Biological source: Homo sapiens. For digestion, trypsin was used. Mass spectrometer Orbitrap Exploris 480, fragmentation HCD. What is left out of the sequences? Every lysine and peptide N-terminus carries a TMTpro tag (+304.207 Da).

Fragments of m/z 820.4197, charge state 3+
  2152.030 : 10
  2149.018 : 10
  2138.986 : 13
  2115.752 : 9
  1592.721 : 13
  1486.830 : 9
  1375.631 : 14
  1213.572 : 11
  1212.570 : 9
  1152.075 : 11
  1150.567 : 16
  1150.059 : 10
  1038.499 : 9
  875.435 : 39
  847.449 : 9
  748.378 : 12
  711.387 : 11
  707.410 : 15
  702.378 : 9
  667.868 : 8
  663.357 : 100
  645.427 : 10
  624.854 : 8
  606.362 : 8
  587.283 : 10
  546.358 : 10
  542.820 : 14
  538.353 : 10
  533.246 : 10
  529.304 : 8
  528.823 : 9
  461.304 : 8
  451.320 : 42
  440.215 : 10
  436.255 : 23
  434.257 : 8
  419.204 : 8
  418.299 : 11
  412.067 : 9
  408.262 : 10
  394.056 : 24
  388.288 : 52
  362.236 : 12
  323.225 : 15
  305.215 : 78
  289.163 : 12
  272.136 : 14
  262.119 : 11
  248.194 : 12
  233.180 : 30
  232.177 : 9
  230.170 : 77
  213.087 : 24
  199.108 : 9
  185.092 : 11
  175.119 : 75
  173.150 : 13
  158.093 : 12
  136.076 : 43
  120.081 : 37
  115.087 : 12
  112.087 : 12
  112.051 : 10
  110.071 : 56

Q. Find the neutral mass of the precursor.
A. From (m/z − 1.00728) × 3 we get 2458.237 Da.

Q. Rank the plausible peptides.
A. {"MKSEYSSYPDINFNR": "99%"}

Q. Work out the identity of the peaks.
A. {"imm R-NH3": 112.087, "imm F": 120.081, "imm Y": 136.076, "y1-NH3": 158.093, "y1": 175.119, "y2-NH3": 272.136, "y2": 289.163, "tag ion": 305.215, "a1": 408.262, "y3-NH3": 419.204, "b1": 436.255, "int PDIN": 440.215, "y4-NH3": 533.246, "b4^2": 542.820, "int PDINF": 587.283, "y5": 663.357, "b6^2": 667.868, "b7-H2O^2": 702.378, "b7^2": 711.387, "y7": 875.435, "y8": 1038.499, "y10": 1212.570, "y10 13C": 1213.572, "y11": 1375.631}